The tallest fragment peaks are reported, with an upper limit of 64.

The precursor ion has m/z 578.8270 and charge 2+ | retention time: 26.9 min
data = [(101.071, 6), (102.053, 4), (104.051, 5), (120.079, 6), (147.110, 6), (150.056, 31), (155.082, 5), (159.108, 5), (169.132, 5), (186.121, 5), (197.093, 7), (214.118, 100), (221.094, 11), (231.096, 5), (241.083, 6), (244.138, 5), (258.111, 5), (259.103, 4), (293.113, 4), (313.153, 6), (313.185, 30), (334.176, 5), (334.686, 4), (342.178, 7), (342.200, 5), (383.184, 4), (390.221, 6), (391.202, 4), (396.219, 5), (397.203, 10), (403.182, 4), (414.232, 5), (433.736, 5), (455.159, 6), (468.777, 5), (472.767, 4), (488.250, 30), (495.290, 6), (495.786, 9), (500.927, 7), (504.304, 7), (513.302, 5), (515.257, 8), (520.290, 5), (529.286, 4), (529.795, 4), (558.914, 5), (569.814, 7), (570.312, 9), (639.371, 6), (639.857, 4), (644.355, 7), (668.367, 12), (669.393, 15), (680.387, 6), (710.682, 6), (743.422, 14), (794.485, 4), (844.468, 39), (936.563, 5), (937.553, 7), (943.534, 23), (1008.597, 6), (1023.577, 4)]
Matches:
1. VNVTVRPGLAM - secure, 99%
Mods: none
Calculated monoisotopic mass: 1155.6434 Da
Precursor mass error: -3.4 ppm
Neutral mass: 1155.639 Da
Order not shown by the fragments: none
Fragment matches:
imm(M): 104.051
y1: 150.056
int PG: 155.082
a2: 186.121
b2-NH3: 197.093
b2: 214.118
y2: 221.094
b3: 313.185
y3: 334.176
y4: 391.202
b4-H2O: 396.219
b4-NH3: 397.203
b4: 414.232
b9 2+: 468.777
y5: 488.250
b5-H2O: 495.290
b10-NH3 2+: 495.786
b10 2+: 504.304
b5: 513.302
y10-H2O 2+: 520.290
y10 2+: 529.286
parent-H2O 2+: 569.814
parent-NH3 2+: 570.312
y6: 644.355
b6: 669.393
y7: 743.422
y8: 844.468
b9: 936.563
y9: 943.534

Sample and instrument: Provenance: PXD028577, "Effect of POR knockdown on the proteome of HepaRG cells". Taxonomy: Homo sapiens. Proteomic effects of CRISPR/Cas9-mediated POR knockdown in the human hepatic cell line HepaRG were studied. Two independent POR knockdown lines were compared with a vector control line using label-free LC-MS/MS, with three biological replicates each. Conditions of this sample: strain: HepaRG; material: differentiated HepaRG cells. The peptides come from proteins digested with trypsin. Acquisition instrument: 6550 iFunnel Q-TOF LC/MS.